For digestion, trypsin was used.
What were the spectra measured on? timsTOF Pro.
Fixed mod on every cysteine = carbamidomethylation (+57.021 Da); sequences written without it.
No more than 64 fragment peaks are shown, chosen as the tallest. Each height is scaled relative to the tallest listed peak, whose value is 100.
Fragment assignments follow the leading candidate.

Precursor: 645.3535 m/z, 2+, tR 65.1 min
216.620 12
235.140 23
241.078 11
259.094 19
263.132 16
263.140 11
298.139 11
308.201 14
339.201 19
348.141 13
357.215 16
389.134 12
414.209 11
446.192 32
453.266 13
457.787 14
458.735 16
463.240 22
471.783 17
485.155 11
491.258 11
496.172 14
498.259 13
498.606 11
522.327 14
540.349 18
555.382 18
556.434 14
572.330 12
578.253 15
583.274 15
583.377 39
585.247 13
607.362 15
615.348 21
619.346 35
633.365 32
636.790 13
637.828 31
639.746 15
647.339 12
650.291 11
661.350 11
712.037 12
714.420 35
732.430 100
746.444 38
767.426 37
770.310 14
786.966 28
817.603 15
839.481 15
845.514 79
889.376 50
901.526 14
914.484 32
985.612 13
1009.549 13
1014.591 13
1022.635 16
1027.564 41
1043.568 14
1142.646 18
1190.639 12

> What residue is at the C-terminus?
Glutamate, written E.

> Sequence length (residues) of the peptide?
Peptide length = 11 residues.

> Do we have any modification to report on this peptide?
The answer is no.

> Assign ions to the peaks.
348.141  y3 +AEE
914.484  y8
1027.564  y9 +L
1190.639  y10 +Y
263.140  b2 +VY
619.346  b5 +LDK
732.430  b6 +I
845.514  b7 +L
471.783  b8^2 +P
1142.646  b10 +AE
259.094  y2-H2O
1009.549  y9-H2O
714.420  b6-H2O
298.139  int PAE
357.215  int LDK

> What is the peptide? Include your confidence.
- VYLDKILPAEE [99%]

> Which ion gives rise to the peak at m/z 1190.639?
mz=1190.639; ion=y10; description=the last 10 residues (YLDKILPAEE), charge 1+

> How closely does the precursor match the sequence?
Since the calculated m/z is 645.3530, the error works out to +0.8 ppm.

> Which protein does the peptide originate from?
Apolipoprotein A-II (GSONMT00017102001, A0A060ZVC3, Oncorhynchus mykiss), residues 159 to 169 (other genes whose proteins hold it: 1).

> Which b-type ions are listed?
b2, b5, b6, b7, b8 and b10.